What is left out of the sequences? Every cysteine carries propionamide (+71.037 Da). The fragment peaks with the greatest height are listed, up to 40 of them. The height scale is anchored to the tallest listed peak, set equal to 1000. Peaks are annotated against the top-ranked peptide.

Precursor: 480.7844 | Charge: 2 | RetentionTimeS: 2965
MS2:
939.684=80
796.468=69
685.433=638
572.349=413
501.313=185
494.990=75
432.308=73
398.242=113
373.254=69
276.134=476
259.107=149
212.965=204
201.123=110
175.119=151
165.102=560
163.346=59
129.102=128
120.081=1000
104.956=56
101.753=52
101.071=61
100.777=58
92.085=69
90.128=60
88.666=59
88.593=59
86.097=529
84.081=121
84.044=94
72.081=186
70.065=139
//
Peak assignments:
y1 175.119
y3 373.254
y4 501.313
y5 572.349
y6 685.433
b2 276.134
y7-NH3 796.468
b2-NH3 259.107
imm V 72.081
imm Q-NH3 84.044
imm L/I 86.097
imm Q 101.071
imm F 120.081
Possible peptides:
* FQIAQVVR, 99%
Modifications: none
Theoretical neutral mass: 959.5553 Da
Precursor error: -1.0 ppm
Share of listed intensity explained: 66%
Source protein: 5'-nucleotidase (NT5C3B, F1MLB9)
Position in protein: 121-128
Observed mass: 959.554 Da

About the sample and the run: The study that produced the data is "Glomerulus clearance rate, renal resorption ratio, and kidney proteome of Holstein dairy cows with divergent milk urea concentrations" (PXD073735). The analysed material came from Bos taurus. Recorded for this sample: strain: German Holstein; material: kidney cortex and medulla; medium: total mixed ration, 15% crude protein. Digestion enzyme: trypsin. Tandem mass spectra were obtained on Q Exactive HF.